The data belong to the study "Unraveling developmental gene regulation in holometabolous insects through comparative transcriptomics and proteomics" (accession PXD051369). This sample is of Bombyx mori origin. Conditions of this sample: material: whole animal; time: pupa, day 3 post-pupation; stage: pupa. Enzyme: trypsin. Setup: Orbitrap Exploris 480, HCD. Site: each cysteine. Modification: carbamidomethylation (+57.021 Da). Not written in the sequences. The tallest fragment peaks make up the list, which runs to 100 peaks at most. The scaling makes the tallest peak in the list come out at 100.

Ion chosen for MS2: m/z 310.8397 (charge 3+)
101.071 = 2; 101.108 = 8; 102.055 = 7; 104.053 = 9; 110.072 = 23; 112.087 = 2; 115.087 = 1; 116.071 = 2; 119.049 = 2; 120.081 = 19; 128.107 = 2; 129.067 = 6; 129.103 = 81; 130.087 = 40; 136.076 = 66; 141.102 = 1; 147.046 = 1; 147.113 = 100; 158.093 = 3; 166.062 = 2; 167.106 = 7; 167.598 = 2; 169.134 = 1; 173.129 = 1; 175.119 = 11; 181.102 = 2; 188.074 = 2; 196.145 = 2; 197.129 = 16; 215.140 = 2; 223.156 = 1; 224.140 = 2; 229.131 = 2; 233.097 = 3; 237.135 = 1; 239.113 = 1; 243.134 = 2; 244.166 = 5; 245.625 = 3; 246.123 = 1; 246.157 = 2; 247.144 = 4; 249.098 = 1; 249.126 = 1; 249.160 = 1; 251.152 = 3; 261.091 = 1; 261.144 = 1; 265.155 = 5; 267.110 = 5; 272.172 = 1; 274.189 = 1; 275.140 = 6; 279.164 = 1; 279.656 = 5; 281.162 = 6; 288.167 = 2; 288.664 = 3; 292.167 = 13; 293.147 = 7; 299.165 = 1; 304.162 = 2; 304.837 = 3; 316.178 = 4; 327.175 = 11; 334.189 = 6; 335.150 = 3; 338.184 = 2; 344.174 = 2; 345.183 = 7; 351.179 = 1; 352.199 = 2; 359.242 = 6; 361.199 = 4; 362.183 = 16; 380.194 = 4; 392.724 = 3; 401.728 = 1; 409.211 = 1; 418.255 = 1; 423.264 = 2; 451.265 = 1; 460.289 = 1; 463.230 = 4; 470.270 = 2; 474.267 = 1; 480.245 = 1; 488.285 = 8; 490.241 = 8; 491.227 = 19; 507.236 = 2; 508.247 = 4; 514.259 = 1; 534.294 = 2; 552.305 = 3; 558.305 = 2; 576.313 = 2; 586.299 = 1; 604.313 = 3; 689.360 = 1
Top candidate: QIHEIYK [0.98]
Formula: C43H67N11O12; Precursor error: +0.2 ppm; Explained intensity: 68%; Protein: Succinate dehydrogenase [ubiquinone] flavoprotein subunit, mitochondrial (101735811, A0A8R1WKJ3); Residues: 529-535; Taxon: Bombyx mori; Neutral mass: 929.497 Da; Order not shown by the fragments: I5-Y6
Annotation: a1 101.071 | immonium K 101.108 | immonium E 102.055 | immonium H 110.072 | y1-H2O 129.103 | y1-NH3 130.087 | immonium Y 136.076 | y1 147.113 | b3-H2O 2+ 181.102 | internal EI-CO 215.140 | internal IH-CO 223.156 | b2-H2O 224.140 | internal HE-CO 239.113 | internal EI 243.134 | b4-H2O 2+ 245.625 | internal HE-H2O 249.098 | internal IH 251.152 | internal HE 267.110 | y2-H2O 292.167 | y2-NH3 293.147 | parent-H2O 3+ 304.837 | y5 2+ 345.183 | b3-H2O 361.199 | b3-NH3 362.183 | internal IHE 380.194 | y6-H2O 2+ 392.724 | y6 2+ 401.728 | y3 423.264 | b4-H2O 490.241 | b4-NH3 491.227 | b4 508.247 | y4-H2O 534.294 | y4 552.305 | b5-NH3 604.313 | y5 689.360